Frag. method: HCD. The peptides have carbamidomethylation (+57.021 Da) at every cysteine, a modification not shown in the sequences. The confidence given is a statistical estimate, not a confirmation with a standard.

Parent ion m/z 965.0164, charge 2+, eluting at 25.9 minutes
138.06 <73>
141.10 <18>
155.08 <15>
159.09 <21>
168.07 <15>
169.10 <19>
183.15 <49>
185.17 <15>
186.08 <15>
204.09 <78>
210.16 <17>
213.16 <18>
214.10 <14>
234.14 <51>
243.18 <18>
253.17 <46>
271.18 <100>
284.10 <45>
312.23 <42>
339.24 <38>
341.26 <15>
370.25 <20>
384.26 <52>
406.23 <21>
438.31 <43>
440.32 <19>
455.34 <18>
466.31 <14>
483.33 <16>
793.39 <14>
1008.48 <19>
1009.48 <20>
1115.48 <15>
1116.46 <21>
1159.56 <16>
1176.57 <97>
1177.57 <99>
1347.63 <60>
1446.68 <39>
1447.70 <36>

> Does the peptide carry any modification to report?
Affirmative: carbamylation on the N-terminus.

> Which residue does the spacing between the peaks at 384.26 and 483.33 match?
The spacing comes out at 99.07. That corresponds to valine (V), residue mass 99.07.

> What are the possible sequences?
(+43.01)-KVIVVGNPANTNCLTASK (secure, 98%)

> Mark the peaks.
y2 +SK at 234.14; y4 +TA at 406.23; y7 +NCL at 793.39; y9 +NT at 1008.48; y11 +PA at 1176.57; y13 +GN at 1347.63; b2 +(+43.01)-KV at 271.18; b3 +I at 384.26; b4 +V at 483.33; b2-H2O at 253.17; b4-NH3 at 466.31; a2 at 243.18; a4 at 455.34; int PA-CO at 141.10; int PA at 169.10; int VI-CO at 185.17; int VI at 213.16; int VIV at 312.23; y9 13C at 1009.48; y11 13C at 1177.57

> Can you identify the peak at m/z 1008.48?
Assignment for m/z 1008.48: y9, i.e. the last 9 residues (NTNCLTASK), charge 1+.